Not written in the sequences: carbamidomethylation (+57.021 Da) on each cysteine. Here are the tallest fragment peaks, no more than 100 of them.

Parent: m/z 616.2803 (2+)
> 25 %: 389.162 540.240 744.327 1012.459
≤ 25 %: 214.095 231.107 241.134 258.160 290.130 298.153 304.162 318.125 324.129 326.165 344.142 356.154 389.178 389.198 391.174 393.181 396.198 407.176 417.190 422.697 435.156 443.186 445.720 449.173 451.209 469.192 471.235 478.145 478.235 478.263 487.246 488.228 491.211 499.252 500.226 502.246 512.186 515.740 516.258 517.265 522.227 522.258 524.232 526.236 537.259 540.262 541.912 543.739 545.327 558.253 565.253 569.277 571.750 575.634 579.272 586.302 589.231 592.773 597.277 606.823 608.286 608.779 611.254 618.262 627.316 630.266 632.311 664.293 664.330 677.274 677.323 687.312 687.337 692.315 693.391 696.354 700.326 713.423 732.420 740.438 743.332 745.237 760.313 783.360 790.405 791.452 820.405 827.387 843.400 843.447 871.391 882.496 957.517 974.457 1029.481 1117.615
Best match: AMWVGFPSHAE
P(correct): 99%
Modifications: none
Formula: C57H78N14O15S
Precursor mass error: -2.5 ppm
Intensity explained: 47%
Protein's organism: Caulobacter vibrioides
Observed mass: 1230.546 Da
Specificity: one end was not made by the enzyme
Residues whose order the peaks leave open: A1-M2, H9-E11
Fragment matches:
356.154  y3
443.186  y4
540.240  y5
687.312  y6
744.327  y7
843.400  y8
1029.481  y9
389.162  b3
488.228  b4
692.315  b6
522.227  y5-18
571.750  y10-18^2
290.130  int. MW-28
304.162  int. VGF
318.125  int. MW
389.178  int. GFPS
417.190  int. MWV

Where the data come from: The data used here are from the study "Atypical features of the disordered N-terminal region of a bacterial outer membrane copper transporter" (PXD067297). Sample: Caulobacter vibrioides NA1000. Conditions of this sample: strain: NA1000; medium: PYE. The peptides result from digestion with trypsin. Instrument = timsTOF Pro.